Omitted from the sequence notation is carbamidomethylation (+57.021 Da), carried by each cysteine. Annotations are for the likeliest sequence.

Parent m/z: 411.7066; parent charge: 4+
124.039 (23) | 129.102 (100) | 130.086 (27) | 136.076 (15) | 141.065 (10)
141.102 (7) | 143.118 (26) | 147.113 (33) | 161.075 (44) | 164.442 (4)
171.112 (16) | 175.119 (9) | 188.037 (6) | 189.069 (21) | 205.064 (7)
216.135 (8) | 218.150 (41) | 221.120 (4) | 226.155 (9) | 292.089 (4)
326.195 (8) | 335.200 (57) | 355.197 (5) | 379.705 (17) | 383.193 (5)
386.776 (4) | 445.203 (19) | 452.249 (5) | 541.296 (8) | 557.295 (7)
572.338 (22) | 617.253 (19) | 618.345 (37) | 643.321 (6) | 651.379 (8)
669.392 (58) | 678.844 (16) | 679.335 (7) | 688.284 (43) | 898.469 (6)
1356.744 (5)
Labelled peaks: 147.113 [y1 +K]; 218.150 [y2 +A]; 572.338 [y5 +PKE]; 669.392 [y6 +P]; 335.200 [y6^2+]; 898.469 [y8 +ND]; 557.295 [y10^2+ +SK]; 643.321 [y12^2+ +GD]; 678.844 [y13^2+ +A]; 189.069 [b2 +GM]; 129.102 [y1-18]; 130.086 [y1-17]; 651.379 [y6-18]; 326.195 [y6-18^2+]; 161.075 [a2]; 143.118 [internal VA-28]; 171.112 [internal VA]; 216.135 [internal SK]; 226.155 [internal PK]; 355.197 [internal PKE]; 445.203 [internal DSKN]; 452.249 [internal PPKE]
Best hit: GMVAGDSKNDPPKEAK - 0.99
Modifications: none; Error: -0.7 ppm; Share of listed intensity explained: 70%

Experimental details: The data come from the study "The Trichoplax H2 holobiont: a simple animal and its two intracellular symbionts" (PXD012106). Sample from Trichoplax sp. H2. Experimental condition: material: whole animals. The proteins underwent trypsin digestion. Instrument and fragmentation method: Q Exactive, HCD.